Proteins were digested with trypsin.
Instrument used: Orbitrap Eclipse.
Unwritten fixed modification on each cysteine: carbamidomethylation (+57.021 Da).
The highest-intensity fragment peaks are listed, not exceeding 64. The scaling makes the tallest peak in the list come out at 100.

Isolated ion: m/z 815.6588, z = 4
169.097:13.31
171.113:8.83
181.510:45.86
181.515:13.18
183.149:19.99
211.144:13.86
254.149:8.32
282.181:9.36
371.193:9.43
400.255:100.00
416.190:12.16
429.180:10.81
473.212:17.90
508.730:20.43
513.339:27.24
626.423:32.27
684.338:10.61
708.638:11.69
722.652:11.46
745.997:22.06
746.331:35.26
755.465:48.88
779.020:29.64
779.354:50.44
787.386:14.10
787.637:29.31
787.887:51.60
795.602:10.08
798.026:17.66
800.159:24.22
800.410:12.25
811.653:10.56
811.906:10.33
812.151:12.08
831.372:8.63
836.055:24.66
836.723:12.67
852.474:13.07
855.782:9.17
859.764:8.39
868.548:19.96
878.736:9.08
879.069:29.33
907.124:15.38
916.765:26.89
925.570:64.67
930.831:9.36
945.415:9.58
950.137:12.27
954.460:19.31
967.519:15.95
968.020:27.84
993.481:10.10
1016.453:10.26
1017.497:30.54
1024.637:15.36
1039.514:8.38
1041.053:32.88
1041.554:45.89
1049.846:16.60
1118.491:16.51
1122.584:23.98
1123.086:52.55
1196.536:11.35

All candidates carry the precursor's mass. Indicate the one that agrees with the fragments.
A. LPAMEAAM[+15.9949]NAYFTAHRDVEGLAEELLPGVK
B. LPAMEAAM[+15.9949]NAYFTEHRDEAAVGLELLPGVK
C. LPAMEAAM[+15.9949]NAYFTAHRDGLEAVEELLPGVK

It is B, LPAMEAAM[+15.9949]NAYFTEHRDEAAVGLELLPGVK.

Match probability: 0.90
Alternatives: LPAM[+15.9949]EAAMNAYFTEHRDEAAVGLELLPGVK - 0.05
Ions assigned (first sequence): int PA (169.10), int AV (171.11), a2 (183.15), b2 (211.14), int PGV (254.15), b3 (282.18), int EAAV (371.19), y4 (400.26), int PAME (429.18), y5 (513.34), y6 (626.42), b7 (684.34), b20+++ (746.00), b20+++ 13C (746.33), y7 (755.47), b21+++ (779.02), b21+++ 13C (779.35), y29++++ (787.39), y29++++ 13C (787.64), y29++++ 13C2 (787.89), b22+++ (798.03), b8 (831.37), y16++ (852.47), y8 (868.55), b24+++ (878.74), y9 (925.57), b9 (945.42), y18++ (967.52), y18++ 13C (968.02), y27+++ (993.48), b10 (1016.45), y10 (1024.64), y19++ (1041.05), y19++ 13C (1041.55), b20++ (1118.49), y20++ (1122.58), y20++ 13C (1123.09), b22++ (1196.54)